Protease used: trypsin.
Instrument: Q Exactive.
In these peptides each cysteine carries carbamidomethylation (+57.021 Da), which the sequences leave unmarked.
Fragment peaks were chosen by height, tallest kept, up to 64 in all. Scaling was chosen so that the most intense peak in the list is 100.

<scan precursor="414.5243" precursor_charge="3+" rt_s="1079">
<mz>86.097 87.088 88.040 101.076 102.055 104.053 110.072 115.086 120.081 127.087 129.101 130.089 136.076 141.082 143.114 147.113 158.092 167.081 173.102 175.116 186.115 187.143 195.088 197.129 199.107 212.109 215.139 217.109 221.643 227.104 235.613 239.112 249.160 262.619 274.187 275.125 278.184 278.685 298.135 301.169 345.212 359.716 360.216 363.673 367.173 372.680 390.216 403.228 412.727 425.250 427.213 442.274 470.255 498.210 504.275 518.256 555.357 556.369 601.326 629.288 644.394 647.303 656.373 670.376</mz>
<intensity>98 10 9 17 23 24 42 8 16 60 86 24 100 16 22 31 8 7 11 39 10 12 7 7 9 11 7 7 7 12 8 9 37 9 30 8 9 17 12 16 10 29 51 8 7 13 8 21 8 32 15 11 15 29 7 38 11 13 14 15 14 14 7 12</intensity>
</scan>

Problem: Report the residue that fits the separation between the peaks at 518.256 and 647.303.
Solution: That is a gap of 129.047, so it matches glutamate (E) (residue mass 129.043).

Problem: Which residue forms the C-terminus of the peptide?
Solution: That is arginine (R).

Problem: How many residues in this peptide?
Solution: Residue count: 11.

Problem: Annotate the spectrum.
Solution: 110.072 (imm. H), 175.116 (y1), 518.256 (y4), 274.187 (y2), 498.210 (b5), 104.053 (imm. M), 102.055 (imm. E), 403.228 (y3), 629.288 (y5-18), 647.303 (y5), 372.680 (y6^2), 298.135 (b6^2), 88.040 (imm. D), 363.673 (y6-18^2), 158.092 (y1-17), 367.173 (internal THGA)

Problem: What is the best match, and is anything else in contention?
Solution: MTHGAPEDEVR (confident, 99%)